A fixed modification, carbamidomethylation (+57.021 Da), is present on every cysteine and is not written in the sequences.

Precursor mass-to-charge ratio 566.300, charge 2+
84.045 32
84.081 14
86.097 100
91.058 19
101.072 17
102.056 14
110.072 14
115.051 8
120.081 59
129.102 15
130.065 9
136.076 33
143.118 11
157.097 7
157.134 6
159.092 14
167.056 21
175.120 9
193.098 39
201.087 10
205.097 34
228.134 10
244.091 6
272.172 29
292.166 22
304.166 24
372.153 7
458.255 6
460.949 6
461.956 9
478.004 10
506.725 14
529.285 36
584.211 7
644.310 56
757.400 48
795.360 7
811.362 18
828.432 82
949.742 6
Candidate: FGVALDAWPR 99%
PTMs: none; Matched intensity: 60%; Bond coverage: 8 of 9; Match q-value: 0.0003; Source protein: Maleylacetoacetate isomerase (maiA, P57109); Location: 175-184; Precursor neutral mass: 1130.585 Da; Order not fixed by the main ion series: F1-G2
Matched peaks:
86.097	Imm-L/I
120.081	Imm-F
129.102	int GV-28
157.097	int GV
159.092	Imm-W
175.120	y1
205.097	b2
228.134	int GVA
272.172	y2
304.166	b3
458.255	y3
529.285	y4
644.310	y5
757.400	y6
828.432	y7

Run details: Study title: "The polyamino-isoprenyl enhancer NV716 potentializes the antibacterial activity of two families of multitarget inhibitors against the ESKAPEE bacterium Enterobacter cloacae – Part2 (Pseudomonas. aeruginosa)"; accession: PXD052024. Material from Pseudomonas aeruginosa BWHPSA046 was analysed. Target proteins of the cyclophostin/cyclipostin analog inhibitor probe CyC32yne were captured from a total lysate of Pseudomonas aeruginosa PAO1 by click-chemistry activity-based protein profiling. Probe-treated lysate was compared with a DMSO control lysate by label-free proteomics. Digestion was done with trypsin. Instrument = Q Exactive Plus. Note that fragments of known charge are reported as if singly charged.